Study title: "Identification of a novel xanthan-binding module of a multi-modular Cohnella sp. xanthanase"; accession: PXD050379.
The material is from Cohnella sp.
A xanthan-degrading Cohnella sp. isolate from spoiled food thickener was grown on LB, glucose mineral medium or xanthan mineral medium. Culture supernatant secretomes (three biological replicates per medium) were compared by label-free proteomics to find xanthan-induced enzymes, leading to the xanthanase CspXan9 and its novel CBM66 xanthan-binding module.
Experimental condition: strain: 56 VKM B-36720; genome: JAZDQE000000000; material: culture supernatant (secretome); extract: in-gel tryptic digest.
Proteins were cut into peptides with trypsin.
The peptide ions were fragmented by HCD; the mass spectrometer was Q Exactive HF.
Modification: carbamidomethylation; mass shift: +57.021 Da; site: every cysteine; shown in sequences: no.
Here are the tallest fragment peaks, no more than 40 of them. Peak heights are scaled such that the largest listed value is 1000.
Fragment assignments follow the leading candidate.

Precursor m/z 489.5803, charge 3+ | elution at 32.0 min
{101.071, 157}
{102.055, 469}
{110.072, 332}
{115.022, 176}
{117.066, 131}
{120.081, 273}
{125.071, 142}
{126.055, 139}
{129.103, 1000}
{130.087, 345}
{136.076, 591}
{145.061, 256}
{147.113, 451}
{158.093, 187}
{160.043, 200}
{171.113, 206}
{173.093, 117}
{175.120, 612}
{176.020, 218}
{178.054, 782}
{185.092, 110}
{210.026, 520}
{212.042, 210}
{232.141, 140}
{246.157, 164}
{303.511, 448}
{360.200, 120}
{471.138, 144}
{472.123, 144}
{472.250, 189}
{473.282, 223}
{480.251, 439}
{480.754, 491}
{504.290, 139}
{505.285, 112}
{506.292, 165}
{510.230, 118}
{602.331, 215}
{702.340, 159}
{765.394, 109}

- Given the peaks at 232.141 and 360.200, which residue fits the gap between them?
  Subtraction gives 128.059, which matches the residue mass of glutamine (Q) (128.059).

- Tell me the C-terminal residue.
  Arginine, i.e. R.

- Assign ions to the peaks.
  - 101.071: imm Q
- 102.055: imm E
- 117.066: a2
- 136.076: imm Y
- 145.061: b2
- 158.093: y1-NH3
- 175.120: y1
- 232.141: y2
- 360.200: y3
- 473.282: y4
- 602.331: y5
- 702.340: b8
- 765.394: y6

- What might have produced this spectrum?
  1. SGASGKDVYELQGR - firm, 99%